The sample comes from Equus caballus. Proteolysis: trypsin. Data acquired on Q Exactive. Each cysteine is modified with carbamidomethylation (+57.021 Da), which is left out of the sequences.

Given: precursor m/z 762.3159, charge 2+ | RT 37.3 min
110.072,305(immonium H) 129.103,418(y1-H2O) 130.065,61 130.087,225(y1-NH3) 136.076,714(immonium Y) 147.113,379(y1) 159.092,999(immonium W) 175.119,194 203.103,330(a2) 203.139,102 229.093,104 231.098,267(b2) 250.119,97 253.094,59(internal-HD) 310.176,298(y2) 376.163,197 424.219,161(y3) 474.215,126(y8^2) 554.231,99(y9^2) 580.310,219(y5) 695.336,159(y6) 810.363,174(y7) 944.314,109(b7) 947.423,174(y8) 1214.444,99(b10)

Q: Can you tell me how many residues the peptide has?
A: Length: 12 residues.

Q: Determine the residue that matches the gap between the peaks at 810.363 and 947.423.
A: Delta = 137.060; match: histidine (H) (residue mass 137.059).

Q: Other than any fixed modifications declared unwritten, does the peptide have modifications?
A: Yes, deamidation on N7.

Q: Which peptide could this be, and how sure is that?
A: TEWCHDN[Deamidated]GVNYK
Reliability: high

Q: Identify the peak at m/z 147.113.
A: m/z 147.113 is labelled y1, which refers to the last residue (K), charge 1+.

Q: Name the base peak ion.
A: m/z 159.092: immonium W, the immonium ion of tryptophan.

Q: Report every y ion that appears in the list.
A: y1, y2, y3, y5, y6, y7, y8 and y9.